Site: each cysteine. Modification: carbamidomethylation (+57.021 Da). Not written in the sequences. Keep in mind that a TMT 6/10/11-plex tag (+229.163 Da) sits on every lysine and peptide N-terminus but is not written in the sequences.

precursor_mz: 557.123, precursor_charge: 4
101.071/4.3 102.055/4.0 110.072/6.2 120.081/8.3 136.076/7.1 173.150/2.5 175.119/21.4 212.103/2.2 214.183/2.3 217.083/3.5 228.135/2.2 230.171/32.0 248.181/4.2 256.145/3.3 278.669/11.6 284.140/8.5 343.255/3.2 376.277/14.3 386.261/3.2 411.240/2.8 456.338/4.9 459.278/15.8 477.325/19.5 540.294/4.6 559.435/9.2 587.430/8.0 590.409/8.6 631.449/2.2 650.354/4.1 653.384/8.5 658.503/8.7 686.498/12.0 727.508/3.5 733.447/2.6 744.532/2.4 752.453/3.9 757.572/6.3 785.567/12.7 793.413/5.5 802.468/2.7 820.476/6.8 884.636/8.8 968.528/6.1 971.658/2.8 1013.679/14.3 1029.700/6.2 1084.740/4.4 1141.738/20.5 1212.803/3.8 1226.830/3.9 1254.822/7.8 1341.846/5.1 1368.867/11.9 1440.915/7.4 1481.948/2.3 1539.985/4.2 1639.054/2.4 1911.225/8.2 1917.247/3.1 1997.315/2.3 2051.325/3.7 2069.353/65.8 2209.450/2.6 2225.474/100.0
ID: KVVVEQLNLLVKR, 99%
PTMs: only the fixed ones
Chemical formula: C94[13C]12H188N23[15N]3O24
Monoisotopic mass: 2224.4603 Da
Matched intensity: 55%
Cleavages seen: 11 of 12
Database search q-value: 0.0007
Source protein: Mannose-6-phosphate isomerase (MPI, P34949)
Precursor neutral mass: 2224.463 Da
Stretches of unproven order: V11-K12
Fragment annotation: 101.071 immonium Q, 102.055 immonium E, 175.119 y1, 230.171 cleaved tag, 559.435 a1, 587.430 b1, 631.449 y3, 658.503 a2, 686.498 b2, 727.508 y4-17, 744.532 y4, 757.572 a3, 785.567 b3, 884.636 b4, 971.658 y6, 1013.679 b5, 1084.740 y7, 1141.738 b6, 1212.803 y8, 1226.830 a7, 1254.822 b7, 1341.846 y9, 1368.867 b8, 1440.915 y10, 1481.948 b9, 1539.985 y11, 1639.054 y12, 2225.474 parent

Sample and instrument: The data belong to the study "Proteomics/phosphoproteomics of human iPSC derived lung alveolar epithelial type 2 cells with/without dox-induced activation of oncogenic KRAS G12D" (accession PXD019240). Taxonomy: Homo sapiens. Conditions of this sample: strain: iPSC line with NKX2-1 GFP and SFTPC tdTomato reporters; material: iPSC-derived alveolar epithelial type 2 cells; genotype: doxycycline-inducible KRAS G12D in AAVS1; extract: whole proteome; tmt mix: doxycycline vs vehicle. Protein digestion was performed with trypsin. Instrument used: Q Exactive HF-X. Peaks come from MaxQuant's processed lists, in which most multiply charged fragments are given as 1+.